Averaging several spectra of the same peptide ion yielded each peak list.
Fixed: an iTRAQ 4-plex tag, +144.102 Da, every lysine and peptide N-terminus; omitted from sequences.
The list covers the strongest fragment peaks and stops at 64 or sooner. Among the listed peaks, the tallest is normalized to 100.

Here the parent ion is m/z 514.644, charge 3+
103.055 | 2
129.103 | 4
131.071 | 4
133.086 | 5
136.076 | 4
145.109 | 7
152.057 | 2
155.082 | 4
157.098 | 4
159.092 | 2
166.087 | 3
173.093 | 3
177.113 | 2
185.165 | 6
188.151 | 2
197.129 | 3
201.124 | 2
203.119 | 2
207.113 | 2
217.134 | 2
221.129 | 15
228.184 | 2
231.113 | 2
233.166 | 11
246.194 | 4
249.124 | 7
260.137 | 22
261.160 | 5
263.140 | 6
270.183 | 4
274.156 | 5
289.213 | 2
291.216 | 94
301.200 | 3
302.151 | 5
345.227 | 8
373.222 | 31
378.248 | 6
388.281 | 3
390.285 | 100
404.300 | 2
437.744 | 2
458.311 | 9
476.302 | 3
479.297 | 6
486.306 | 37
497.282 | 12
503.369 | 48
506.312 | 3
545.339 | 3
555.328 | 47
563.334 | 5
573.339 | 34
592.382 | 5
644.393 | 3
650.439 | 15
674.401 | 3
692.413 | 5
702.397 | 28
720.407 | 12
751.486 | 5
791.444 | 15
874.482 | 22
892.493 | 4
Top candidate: DILSFATFLVK
Probability: 0.99
Next best: none found
Mods: only the fixed ones
Formula: C69[13C]6H120N14[15N]2O18
Calculated mass: 1540.9109 Da
Stretches of unproven order: none
Assigned peaks: 291.216 y1, 390.285 y2, 503.369 y3, 650.439 y4, 751.486 y5, 260.137 b1, 373.222 b2, 486.306 b3, 573.339 b4, 720.407 b5, 791.444 b6, 892.493 b7, 555.328 b4-18, 702.397 b5-18, 874.482 b7-18, 345.227 a2, 458.311 a3, 545.339 a4, 692.413 a5, 155.082 int AT-18, 173.093 int AT, 201.124 int LS, 221.129 int TF-28, 231.113 int TF-18, 233.166 int FL-28, 249.124 int TF, 261.160 int FL, 145.109 intact tag

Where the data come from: Sampled organism(s): Plasmodium falciparum. For these spectra the fragmentation method was HCD.